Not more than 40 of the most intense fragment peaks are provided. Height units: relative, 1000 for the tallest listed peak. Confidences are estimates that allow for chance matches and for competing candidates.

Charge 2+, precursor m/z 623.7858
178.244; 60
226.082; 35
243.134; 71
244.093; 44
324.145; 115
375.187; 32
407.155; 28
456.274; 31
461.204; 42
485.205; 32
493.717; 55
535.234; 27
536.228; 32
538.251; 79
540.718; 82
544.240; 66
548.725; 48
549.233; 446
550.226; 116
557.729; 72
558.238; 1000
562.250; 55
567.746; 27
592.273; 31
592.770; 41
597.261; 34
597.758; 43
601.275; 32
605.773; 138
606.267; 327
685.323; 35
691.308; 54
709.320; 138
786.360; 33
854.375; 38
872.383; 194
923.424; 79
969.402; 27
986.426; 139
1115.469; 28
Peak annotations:
558.238,b8²⁺
549.233,b8-H2O²⁺
872.383,b6
986.426,b7
709.320,b5
324.145,b2
538.251,y4
923.424,y7
243.134,y2-H2O
544.240,b4-H2O
562.250,b4
493.717,b7²⁺
691.308,b5-H2O
244.093,int(NE)
461.204,b3
854.375,b6-H2O
685.323,y5
226.082,int(NE-H2O)
786.360,y6
485.205,b7-NH3²⁺
375.187,y3
407.155,int(YNE)
1115.469,b8
969.402,b7-NH3
Proposed peptides: {"WHHTFYNEL": "secure, 99%"}
Modifications: none
Formula: C60H75N15O15
Theoretical neutral mass: 1245.5567 Da
Precursor error: +0.3 ppm
Neutral mass: 1245.557 Da
Order not fixed by the main ion series: W1-H2

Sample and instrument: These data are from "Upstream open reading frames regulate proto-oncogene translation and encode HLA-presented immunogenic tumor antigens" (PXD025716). Species sampled: Homo sapiens. Experimental condition: material: CD34-enriched hematopoietic progenitor cells from mobilized blood; clinical group: benign (no hematological malignancy); extract: HLA class I peptides (W6/32 immunoaffinity); method: nano-LC-MS/MS, Orbitrap Fusion Lumos, CID, positive. No protease was used to prepare these peptides. Ions fragmented via CID.